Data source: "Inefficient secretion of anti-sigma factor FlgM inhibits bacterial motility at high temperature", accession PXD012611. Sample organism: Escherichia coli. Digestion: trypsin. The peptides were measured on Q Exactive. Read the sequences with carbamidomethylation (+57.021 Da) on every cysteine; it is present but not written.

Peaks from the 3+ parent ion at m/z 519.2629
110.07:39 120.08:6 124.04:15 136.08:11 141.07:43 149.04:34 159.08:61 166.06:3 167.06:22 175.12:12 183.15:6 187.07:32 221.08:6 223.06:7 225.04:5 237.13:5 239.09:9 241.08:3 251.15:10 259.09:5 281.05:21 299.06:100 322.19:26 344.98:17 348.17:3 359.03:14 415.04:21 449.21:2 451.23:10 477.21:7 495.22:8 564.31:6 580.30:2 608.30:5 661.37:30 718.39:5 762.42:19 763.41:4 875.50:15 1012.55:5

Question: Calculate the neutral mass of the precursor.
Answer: It comes to 1554.767 Da, via (m/z − 1.00728) × 3.

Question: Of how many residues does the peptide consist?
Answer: 13 residues long.

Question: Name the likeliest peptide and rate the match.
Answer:
1) GEEEVHLTPIEFR	0.99

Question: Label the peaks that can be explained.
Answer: imm H at 110.07, imm F at 120.08, a2+ at 159.08, y1+ at 175.12, b2+ at 187.07, internal VH at 237.13, internal EE-H2O at 241.08, internal HL at 251.15, internal EE at 259.09, y2+ at 322.19, y3+ at 451.23, internal EEVH at 495.22, y4+ at 564.31, y5+ at 661.37, y6+ at 762.42, y7+ at 875.50, y8+ at 1012.55

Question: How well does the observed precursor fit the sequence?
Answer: Using the theoretical m/z of 519.2632, one obtains an error of -0.6 ppm.

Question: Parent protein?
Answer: KDP operon transcriptional regulatory protein KdpE (kdpE, P21866), residues 146 to 158.

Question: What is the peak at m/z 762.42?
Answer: That peak, m/z 762.42, is y6+: the last 6 residues (TPIEFR), charge 1+.